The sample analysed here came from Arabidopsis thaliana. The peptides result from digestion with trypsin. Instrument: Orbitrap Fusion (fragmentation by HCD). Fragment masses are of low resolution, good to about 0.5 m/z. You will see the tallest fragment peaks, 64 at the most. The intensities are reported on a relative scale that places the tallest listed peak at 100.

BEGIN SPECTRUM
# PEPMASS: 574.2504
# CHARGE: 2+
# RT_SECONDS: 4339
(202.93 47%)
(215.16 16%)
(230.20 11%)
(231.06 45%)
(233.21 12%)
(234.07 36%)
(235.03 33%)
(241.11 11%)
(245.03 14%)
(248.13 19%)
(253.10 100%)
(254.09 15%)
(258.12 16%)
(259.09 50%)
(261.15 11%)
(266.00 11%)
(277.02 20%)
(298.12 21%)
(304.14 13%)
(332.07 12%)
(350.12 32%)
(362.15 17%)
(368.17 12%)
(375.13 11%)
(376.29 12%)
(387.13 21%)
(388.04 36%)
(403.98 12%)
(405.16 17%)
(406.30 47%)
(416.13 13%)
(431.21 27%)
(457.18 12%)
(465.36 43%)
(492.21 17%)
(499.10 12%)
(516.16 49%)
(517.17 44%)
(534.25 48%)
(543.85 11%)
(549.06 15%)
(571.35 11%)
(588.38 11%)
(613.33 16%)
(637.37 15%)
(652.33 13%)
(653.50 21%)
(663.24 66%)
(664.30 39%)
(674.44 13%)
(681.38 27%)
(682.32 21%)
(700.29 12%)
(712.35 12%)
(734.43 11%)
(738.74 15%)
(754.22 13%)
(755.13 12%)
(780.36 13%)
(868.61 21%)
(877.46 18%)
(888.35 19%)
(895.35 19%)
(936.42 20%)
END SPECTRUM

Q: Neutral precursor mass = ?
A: In daltons, 1146.486, from (m/z − 1.00728) × 2.

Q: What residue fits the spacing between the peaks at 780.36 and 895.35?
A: It works out to 114.99, which fits aspartate (D) (residue mass 115.03).

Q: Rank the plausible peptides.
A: QFEEFVDSF
Posterior probability: 0.99

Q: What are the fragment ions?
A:
- a2, 248.13
- y2, 253.10
- b2-H2O, 258.12
- b2-NH3, 259.09
- y3, 368.17
- b3-H2O, 387.13
- b3, 405.16
- b4-H2O, 516.16
- b4, 534.25
- b5-H2O, 663.24
- b5, 681.38
- b6, 780.36
- b7-H2O, 877.46
- b7, 895.35

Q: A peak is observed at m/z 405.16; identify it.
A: mz=405.16; ion=b3; description=the first 3 residues (QFE), charge 1+

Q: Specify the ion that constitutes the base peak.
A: The signal at m/z 253.10 corresponds to y2, namely the last 2 residues (SF), charge 1+.

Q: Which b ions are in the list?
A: b3, b4, b5, b6 and b7.